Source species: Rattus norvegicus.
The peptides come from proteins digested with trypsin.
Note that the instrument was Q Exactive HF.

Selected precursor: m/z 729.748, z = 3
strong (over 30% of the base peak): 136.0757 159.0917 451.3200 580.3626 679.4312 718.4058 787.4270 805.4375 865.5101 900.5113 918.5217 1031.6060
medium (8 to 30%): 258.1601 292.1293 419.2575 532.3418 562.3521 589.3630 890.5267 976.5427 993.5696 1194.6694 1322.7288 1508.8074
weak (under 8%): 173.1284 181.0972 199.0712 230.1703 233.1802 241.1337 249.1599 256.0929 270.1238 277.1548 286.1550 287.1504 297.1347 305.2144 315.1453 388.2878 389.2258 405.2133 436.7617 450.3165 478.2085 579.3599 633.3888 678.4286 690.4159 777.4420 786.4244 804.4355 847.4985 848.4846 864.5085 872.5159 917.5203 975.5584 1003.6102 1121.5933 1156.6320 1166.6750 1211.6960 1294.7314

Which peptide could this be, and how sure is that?
(tmtpro)-NIGESILYQWVEK(tmtpro)
Confidence: 0.99

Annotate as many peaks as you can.
451.3200 y1
580.3626 y2
679.4312 y3
865.5101 y4
993.5696 y5
1156.6320 y6
419.2575 b1
532.3418 b2
589.3630 b3
718.4058 b4
805.4375 b5
918.5217 b6
1031.6060 b7
1194.6694 b8
1322.7288 b9
1508.8074 b10
562.3521 y2-H2O
847.4985 y4-H2O
848.4846 y4-NH3
975.5584 y5-H2O
976.5427 y5-NH3
787.4270 b5-H2O
900.5113 b6-H2O
690.4159 a4
777.4420 a5
890.5267 a6
1003.6102 a7
1166.6750 a8
1294.7314 a9
249.1599 int LY-CO
258.1601 int WV-CO
277.1548 int LY
286.1550 int WV
287.1504 int QW-CO
292.1293 int YQ
315.1453 int QW
405.2133 int LYQ
478.2085 int YQW
136.0757 immonium Y
159.0917 immonium W
305.2144 tag ion

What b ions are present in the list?
b1, b2, b3, b4, b5, b6, b7, b8, b9 and b10.

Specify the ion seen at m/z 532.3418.
m/z 532.3418 is assigned as b2, that is, the first 2 residues (NI), charge 1+.

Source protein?
Protein IMPACT (Impact, Q5GFD9), residues 96 to 108.

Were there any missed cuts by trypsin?
None present.